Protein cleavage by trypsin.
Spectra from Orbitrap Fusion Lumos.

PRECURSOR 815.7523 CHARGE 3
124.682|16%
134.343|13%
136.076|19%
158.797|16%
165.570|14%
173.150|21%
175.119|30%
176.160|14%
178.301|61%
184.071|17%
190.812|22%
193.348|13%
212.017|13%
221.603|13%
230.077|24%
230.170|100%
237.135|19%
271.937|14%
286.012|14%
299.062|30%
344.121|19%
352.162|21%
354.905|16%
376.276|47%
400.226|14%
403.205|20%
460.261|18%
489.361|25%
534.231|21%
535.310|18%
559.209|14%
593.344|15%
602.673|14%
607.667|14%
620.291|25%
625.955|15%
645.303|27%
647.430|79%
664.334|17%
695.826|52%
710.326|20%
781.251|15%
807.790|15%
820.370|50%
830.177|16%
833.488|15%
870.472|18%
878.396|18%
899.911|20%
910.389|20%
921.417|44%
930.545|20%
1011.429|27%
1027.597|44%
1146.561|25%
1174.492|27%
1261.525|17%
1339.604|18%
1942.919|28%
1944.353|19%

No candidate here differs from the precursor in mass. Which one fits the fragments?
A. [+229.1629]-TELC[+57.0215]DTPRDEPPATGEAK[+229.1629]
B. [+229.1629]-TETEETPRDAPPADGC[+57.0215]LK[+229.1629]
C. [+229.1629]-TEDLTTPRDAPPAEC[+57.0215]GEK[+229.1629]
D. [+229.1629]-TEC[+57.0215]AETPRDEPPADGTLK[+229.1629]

D, which is [+229.1629]-TEC[+57.0215]AETPRDEPPADGTLK[+229.1629]. The b and y ions that match come to 2 for A, 3 for B, 2 for C and 12 for D.

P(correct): 99%
Assigned peaks: 230.17 whole tag, 647.43 y4, 820.37 b5, 376.28 y1, 1027.60 y8, 921.42 b6, 645.30 b9²⁺, 620.29 b3, 489.36 y2, 930.55 y7, 899.91 b14²⁺, 460.26 b2, 833.49 y6